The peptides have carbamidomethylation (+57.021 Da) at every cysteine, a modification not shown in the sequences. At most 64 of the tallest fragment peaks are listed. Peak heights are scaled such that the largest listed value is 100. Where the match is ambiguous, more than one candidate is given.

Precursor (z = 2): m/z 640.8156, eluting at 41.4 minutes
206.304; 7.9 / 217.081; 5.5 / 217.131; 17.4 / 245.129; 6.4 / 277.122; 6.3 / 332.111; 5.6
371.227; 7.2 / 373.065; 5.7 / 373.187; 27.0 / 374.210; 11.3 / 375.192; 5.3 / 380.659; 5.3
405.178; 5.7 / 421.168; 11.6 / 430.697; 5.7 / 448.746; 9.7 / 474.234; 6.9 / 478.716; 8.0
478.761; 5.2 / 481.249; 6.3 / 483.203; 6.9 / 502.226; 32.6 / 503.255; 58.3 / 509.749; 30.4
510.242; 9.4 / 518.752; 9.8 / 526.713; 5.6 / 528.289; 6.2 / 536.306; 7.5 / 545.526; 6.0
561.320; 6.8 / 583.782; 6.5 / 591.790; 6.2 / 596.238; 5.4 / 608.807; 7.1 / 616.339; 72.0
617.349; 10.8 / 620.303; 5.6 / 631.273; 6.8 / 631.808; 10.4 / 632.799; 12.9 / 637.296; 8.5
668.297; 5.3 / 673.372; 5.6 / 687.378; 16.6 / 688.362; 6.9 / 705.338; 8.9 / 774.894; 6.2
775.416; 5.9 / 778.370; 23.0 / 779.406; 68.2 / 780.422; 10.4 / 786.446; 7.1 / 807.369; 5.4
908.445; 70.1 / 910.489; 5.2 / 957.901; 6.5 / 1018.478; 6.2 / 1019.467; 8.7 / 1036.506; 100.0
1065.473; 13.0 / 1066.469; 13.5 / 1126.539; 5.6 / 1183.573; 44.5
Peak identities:
y8	1036.506
y5	616.339
y7	908.445
y6	779.406
y4	503.255
y9	1183.573
b4	502.226
y8-H2O++	509.749
b3	373.187
b6	778.370
a2	217.131
QEY internal	421.168
y3	374.210
precursor-H2O++	631.808
y8++	518.752
y8-NH3++	510.242
y8-NH3	1019.467
a4	474.234
y9-NH3++	583.782
b2	245.129
y8-H2O	1018.478
FQE internal	405.178
First choice: PFQEYLEAQR
Chance of being right: 99%
Elemental formula: C58H85N15O18
Calculated mass: 1279.6197 Da
Error: -2.4 ppm
Cleavages seen: 7 of 9
Taxon: Homo sapiens
Neutral mass: 1279.617 Da
Order not fixed by the main ion series: A8-R10

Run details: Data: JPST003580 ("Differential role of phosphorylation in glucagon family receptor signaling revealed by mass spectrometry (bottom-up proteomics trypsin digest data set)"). The origin of the sample is Homo sapiens. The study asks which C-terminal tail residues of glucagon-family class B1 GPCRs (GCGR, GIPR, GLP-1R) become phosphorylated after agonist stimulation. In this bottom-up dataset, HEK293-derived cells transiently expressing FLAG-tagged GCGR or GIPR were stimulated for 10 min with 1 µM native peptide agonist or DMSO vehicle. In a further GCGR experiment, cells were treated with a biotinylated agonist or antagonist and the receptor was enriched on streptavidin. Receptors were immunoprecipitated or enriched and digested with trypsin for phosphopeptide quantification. Recorded for this sample: strain: FreeStyle 293-F; material: cells; treatment: biotinylated GCGR agonist; dose: 1 µM; time: 10 min. The digesting enzyme was trypsin.